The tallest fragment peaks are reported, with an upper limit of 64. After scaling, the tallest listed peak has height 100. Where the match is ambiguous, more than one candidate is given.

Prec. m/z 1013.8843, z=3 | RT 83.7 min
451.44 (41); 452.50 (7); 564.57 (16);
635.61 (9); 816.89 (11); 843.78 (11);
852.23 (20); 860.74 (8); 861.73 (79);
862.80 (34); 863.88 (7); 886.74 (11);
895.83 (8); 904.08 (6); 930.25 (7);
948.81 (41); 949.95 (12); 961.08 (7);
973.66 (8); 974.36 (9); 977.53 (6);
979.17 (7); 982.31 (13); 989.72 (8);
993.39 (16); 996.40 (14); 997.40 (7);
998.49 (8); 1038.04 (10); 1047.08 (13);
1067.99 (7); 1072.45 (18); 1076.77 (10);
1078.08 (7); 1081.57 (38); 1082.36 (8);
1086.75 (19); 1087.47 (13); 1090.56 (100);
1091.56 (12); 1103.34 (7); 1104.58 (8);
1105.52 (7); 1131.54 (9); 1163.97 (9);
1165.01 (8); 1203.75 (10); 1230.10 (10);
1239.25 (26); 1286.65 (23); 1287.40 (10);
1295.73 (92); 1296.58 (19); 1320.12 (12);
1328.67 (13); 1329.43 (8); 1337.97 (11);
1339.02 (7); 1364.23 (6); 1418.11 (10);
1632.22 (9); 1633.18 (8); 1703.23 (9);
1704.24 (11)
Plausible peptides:
  NAQAPLALTESHLATLASSSQSPEAIK[TMTpro], almost certain
Modified residues: a TMTpro tag on K27; Chemical formula: C125[13C]7H220N34[15N]2O45; Precursor error: +3.3 ppm; Intensity explained: 42%; Bonds covered: 13 of 26; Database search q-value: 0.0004; Species: Homo sapiens; Observed mass: 3038.631 Da; Order taken from the database: N1-Q3, P5-L8, T9-L16, P23-E24
What each peak is: 451.44 [y1], 564.57 [y2], 635.61 [y3], 861.73 [y5], 948.81 [y6], 1076.77 [y7], 1163.97 [y8], 1337.97 [y10], 1131.54 [y19²⁺], 1328.67 [y23²⁺], 1364.23 [y24²⁺], 816.89 [b16²⁺], 1703.23 [b17], 852.23 [b17²⁺], 895.83 [b18²⁺], 886.74 [b18-H2O²⁺], 930.25 [b19-H2O²⁺], 973.66 [b20-H2O²⁺], 1230.10 [b25-H2O²⁺ or b25-NH3²⁺], 1286.65 [b26-H2O²⁺ or b26-NH3²⁺], 452.50 [y1 13C], 862.80 [y5 13C], 949.95 [y6 13C], 1165.01 [y8 13C], 1339.02 [y10 13C], 1704.24 [b17 13C]

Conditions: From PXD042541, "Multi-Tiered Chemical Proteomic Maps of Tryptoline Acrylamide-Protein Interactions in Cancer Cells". Sample from Homo sapiens. The study maps protein targets of stereochemically defined, alkyne-tagged tryptoline acrylamide electrophiles (stereoprobes) in human cancer cells. It combines protein-directed and cysteine-directed activity-based protein profiling of compound-treated cells. Each run appears to combine several compound treatments in one multiplexed sample. Experimental condition: strain: Ramos; material: cells. Digested with trypsin. Frag. method: CID. Fragment m/z values are accurate only to about 0.5.